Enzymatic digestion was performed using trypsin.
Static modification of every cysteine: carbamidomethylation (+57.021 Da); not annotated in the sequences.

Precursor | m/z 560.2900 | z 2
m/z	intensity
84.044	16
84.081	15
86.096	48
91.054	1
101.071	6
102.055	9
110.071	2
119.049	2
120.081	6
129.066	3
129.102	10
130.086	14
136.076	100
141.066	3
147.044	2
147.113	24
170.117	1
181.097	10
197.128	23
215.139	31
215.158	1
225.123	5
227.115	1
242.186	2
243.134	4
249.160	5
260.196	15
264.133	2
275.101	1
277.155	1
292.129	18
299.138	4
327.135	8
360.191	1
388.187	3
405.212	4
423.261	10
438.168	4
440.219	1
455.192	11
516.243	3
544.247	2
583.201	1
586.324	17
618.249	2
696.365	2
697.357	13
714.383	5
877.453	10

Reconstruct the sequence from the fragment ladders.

For the precursor at m/z 560.2900 in charge state 2+, the neutral mass is 1118.565 Da.

y ladder (C-terminus first), start = water + proton (19.018):
y1 147.113: +128.095 = K
y2 260.196: +113.083 = L/I
y3 423.261: +163.065 = Y
y4 586.324: +163.063 = Y
y5 714.383: +128.059 = Q
y6 877.453: +163.070 = Y
Gap between the last y ion and the whole peptide (MH+): 242.12 = a gap that fits E + L/I, or K + N, or N + Q (order open)

Sequence with mass gaps: <gap 242.12>YQYYLK. L = Leu or Ile.

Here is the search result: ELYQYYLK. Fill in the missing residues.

The gap of 242.12 is EL, calculated 242.127.
Calculated mass 1118.565 Da; observed 1118.565 Da.

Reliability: 99%
Assigned peaks:
y1 147.11
y2 260.20
y3 423.26
y4 586.32
y5 714.38
y6 877.45
b2 243.13
y1-H2O 129.10
y1-NH3 130.09
y2-H2O 242.19
y5-NH3 697.36
b2-H2O 225.12
b3-H2O 388.19
b4-H2O 516.24
a1 102.06
a2 215.14
LY-CO internal 249.16
YQ-CO internal 264.13
LY internal 277.16
YQ internal 292.13
YY-CO internal 299.14
YY internal 327.14
LYQ internal 405.21
YYL internal 440.22
YQY internal 455.19
imm(E-H2O) 84.04
imm(K-NH3) 84.08
imm(L/I) 86.10
imm(Q) 101.07
imm(Y) 136.08